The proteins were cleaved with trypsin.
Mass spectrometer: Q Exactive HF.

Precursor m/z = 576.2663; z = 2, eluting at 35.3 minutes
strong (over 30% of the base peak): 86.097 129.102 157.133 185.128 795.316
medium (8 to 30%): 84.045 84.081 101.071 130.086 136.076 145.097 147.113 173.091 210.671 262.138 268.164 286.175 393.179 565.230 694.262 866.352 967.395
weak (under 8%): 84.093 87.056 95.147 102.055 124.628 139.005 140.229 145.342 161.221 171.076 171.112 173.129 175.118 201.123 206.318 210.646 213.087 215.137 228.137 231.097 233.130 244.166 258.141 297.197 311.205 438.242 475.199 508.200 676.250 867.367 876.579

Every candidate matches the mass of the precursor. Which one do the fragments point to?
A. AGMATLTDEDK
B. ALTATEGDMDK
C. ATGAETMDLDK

B, ALTATEGDMDK. Count the b and y ions that match: 2 for A, 11 for B and 3 for C.

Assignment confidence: 99%
What each peak is: a2 157.133; imm(L/I) 86.097; b2 185.128; y1-H2O 129.102; y7 795.316; imm(K-NH3) 84.081; y5 565.230; internal TA-CO 145.097; y1 147.113; y8 866.352; y9 967.395; internal TA 173.091; y2 262.138; b3-H2O 268.164; y3 393.179; y6 694.262; b3 286.175; y1-NH3 130.086; imm(E-H2O) 84.045; internal TE 231.097; internal TE-H2O 213.087; y9-H2O++ 475.199; internal LT 215.137; y6-H2O 676.250; imm(E) 102.055; y4 508.200